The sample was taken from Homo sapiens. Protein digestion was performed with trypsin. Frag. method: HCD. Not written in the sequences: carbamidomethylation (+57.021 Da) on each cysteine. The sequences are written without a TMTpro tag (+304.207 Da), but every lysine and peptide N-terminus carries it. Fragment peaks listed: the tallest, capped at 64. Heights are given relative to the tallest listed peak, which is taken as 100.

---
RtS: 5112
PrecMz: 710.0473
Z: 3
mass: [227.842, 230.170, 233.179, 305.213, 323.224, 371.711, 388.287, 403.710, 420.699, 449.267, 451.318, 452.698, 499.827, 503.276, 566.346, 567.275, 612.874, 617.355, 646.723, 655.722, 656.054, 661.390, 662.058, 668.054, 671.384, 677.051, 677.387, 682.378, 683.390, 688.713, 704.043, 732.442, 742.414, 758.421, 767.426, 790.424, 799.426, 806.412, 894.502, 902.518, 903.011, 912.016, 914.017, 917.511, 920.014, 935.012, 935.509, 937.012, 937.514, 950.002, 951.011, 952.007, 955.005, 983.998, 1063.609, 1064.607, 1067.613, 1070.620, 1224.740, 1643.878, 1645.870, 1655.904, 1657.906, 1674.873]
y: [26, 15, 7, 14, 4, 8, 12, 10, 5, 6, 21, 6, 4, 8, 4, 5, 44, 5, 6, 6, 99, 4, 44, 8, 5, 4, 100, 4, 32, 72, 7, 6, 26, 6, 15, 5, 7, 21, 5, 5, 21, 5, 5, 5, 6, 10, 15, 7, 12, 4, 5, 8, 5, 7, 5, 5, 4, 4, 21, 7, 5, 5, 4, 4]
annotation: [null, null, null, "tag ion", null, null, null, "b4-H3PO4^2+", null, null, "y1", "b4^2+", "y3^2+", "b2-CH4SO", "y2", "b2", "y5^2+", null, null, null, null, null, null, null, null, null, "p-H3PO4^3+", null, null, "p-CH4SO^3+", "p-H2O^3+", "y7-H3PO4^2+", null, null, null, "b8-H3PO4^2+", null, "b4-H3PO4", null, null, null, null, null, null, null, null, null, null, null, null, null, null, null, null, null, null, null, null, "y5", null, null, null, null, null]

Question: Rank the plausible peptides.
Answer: M[Oxidation]DRT[Phospho]PEKDK 99%

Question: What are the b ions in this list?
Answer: b2 and b4.

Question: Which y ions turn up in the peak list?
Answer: y1, y2, y3 and y5.

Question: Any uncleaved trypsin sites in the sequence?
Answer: The sequence shows 2: after R3 and K7.

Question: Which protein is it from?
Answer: E3 ubiquitin-protein ligase RBBP6 (RBBP6, Q7Z6E9), residues 1191 to 1199.